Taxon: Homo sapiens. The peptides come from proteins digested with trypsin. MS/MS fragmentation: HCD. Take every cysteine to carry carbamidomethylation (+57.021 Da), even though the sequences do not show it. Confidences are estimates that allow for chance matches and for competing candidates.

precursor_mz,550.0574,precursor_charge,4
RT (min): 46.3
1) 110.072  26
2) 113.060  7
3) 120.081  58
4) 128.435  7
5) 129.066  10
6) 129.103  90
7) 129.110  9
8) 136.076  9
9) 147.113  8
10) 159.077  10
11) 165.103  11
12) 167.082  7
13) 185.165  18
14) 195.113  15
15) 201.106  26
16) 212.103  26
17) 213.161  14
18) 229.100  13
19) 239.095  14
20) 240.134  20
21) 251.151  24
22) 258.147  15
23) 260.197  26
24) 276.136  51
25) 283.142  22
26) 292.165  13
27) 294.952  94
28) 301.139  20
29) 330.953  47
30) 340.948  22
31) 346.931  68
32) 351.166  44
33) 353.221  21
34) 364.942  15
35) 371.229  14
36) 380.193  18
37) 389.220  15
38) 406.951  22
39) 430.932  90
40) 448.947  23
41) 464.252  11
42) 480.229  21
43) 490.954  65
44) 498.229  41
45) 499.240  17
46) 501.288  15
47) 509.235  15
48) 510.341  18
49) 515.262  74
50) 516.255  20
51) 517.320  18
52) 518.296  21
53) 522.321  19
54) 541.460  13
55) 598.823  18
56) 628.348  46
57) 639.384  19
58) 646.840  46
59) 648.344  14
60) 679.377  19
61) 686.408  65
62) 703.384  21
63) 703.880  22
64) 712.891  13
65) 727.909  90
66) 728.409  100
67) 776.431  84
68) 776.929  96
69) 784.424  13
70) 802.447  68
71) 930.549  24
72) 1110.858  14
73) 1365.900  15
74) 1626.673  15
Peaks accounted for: 147.11 y1 | 260.20 y2 | 510.34 y4 | 639.38 y5 | 802.45 y6 | 930.55 y7 | 522.32 y8²⁺ | 679.38 y11²⁺ | 727.91 y12²⁺ | 776.43 y13²⁺ | 258.15 b2 | 129.10 y1-H2O | 240.13 b2-H2O | 515.26 b4-H2O | 628.35 b5-H2O | 283.14 int PNA | 353.22 int ELK-H2O | 371.23 int ELK | 380.19 int ELH | 389.22 int FQI | 509.24 int PPNAE | 110.07 imm. H | 120.08 imm. F | 136.08 imm. Y | 728.41 y12²⁺+i | 776.93 y13²⁺+i
Top hit: EKFQIPPNAELKYELHLK (very strong, 99%)
Modified residues: none
Share of listed intensity explained: 45%
Cleavages seen: 11 of 17
Species: Homo sapiens
Measured neutral mass: 2196.200 Da
Stretches of unproven order: E1-K2, F3-I5, N8-E10, L15-H16